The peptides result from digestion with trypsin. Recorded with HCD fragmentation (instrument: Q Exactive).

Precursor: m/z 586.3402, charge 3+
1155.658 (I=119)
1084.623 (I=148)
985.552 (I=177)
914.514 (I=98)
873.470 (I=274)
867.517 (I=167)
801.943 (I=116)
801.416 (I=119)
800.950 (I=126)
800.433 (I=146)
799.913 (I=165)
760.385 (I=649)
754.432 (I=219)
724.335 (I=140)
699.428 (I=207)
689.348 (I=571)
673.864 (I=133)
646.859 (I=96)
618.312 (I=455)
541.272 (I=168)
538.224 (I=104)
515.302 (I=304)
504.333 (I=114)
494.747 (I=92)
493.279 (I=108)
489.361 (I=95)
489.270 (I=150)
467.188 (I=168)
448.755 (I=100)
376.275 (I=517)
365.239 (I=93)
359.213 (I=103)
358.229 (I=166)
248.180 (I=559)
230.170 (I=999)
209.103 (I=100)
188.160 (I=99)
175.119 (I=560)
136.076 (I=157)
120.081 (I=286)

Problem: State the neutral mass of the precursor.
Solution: It comes to 1755.999 Da, via (m/z − 1.00728) × 3.

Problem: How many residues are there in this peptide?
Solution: The peptide is 14 residues long.

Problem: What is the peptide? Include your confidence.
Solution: {"(tmt)-AGMEAALLNVNLRR": "99%"}

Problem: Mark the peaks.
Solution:
y1 175.119
intact tag 230.170
b2 358.229
b3 489.270
b4 618.312
b5 689.348
y6-NH3 754.432
b6 760.385
y7-NH3 867.517
b7 873.470

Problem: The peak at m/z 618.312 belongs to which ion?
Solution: The peak at m/z 618.312 is b4: the first 4 residues (AGME), charge 1+.

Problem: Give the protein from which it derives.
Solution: Long-chain fatty acid transport protein 1 (SLC27A1, Q6PCB7), residues 151 to 164.

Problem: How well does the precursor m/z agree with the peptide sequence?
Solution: The theoretical m/z is 586.3400, which gives an error of +0.4 ppm.